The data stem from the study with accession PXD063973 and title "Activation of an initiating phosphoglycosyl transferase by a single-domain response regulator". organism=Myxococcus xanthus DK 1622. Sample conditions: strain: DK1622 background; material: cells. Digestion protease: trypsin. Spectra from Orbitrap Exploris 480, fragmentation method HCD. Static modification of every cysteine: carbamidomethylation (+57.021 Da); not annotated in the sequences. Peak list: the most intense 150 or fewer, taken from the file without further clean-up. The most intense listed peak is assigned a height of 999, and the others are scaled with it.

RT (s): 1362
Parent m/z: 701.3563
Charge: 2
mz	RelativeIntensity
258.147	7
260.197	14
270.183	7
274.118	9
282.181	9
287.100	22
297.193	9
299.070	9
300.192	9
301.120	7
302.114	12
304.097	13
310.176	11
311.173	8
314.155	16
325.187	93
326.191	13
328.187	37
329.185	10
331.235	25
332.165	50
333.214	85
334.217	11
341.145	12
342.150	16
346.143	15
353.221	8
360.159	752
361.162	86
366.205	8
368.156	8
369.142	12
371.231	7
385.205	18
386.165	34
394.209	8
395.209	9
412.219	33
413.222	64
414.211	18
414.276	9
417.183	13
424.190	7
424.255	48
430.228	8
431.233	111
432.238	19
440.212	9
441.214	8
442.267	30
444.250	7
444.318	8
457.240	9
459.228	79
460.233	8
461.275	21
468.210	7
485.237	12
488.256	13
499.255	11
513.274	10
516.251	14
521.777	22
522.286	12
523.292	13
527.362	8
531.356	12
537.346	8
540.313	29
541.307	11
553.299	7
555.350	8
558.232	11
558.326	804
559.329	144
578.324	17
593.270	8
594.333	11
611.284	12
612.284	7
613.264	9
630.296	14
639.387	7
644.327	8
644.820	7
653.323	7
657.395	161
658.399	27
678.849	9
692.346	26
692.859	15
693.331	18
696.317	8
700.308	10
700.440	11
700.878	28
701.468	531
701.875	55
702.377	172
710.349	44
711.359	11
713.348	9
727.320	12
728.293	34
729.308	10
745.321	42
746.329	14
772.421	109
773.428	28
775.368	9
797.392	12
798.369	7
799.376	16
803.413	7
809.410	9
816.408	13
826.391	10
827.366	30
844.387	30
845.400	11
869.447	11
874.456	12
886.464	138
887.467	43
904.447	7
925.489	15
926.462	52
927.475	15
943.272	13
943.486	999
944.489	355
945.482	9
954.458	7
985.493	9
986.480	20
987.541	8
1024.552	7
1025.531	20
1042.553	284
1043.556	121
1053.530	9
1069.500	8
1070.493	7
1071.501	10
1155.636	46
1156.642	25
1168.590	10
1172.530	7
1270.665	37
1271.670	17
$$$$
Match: MDLVGNDVPQVSK
Match confidence: 0.99
Alternatives: none in contention
PTMs: none | Intensity explained: 74% | Backbone bonds with an ion: 10 of 12 | Taxon: Myxococcus xanthus | Measured neutral mass: 1400.698 Da
Fragment assignments:
internal-LVG	270.183
internal-GND	287.100
internal-VPQ	325.187
internal-VPQ M+1	326.191
internal-DLV	328.187
a(3)	332.165
y(3)	333.214
y(3) M+1	334.217
b(3)-H2O	342.150
b(3)	360.159
b(3) M+1	361.162
internal-VGND	386.165
internal-PQVS	412.219
internal-VPQV	424.255
a(4)	431.233
a(4) M+1	432.238
internal-DVPQ	440.212
y(4)-NH3	444.250
b(4)	459.228
b(4) M+1	460.233
y(4)	461.275
a(5)	488.256
b(5)	516.251
y(10)++	521.777
y(5)-H2O	540.313
y(5)	558.326
y(5) M+1	559.329
y(11)++	578.324
b(6)-NH3	613.264
b(6)	630.296
y(6)-H2O	639.387
y(6)	657.395
y(6) M+1	658.399
parent-H2O++	692.346
b(7)-NH3	728.293
b(7)	745.321
b(7) M+1	746.329
y(7)	772.421
y(7) M+1	773.428
b(8)-NH3	827.366
b(8)	844.387
y(8)	886.464
y(8) M+1	887.467
y(9)-NH3	926.462
y(9)	943.486
y(9) M+1	944.489
y(10)-H2O	1024.552
y(10)-NH3	1025.531
y(10)	1042.553
y(10) M+1	1043.556
b(10)	1069.500
y(11)	1155.636
y(11) M+1	1156.642
y(12)	1270.665
y(12) M+1	1271.670